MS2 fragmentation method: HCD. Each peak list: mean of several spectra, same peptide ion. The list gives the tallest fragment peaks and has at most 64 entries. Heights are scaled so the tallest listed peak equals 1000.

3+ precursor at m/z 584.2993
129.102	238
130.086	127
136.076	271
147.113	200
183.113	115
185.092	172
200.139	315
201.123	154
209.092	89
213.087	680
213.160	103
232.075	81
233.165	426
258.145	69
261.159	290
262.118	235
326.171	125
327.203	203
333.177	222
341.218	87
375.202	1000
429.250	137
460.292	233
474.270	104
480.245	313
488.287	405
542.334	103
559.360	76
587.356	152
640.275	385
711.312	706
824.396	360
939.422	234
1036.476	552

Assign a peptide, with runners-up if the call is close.
1. LFNLVQPDIAC(cam)FGEK: 99%

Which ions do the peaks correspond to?
y1-H2O 129.102
y1-NH3 130.086
y1 147.113
PD-CO internal 185.092
PD internal 213.087
LV internal 213.160
AC(cam) internal 232.075
a2 233.165
y2-H2O 258.145
b2 261.159
FN internal 262.118
PDI internal 326.171
NLV internal 327.203
y3 333.177
LVQ internal 341.218
b3 375.202
a4 460.292
FNLV internal 474.270
y4 480.245
b4 488.287
a5 559.360
b5 587.356
y5 640.275
y6 711.312
y7 824.396
y8 939.422
y9 1036.476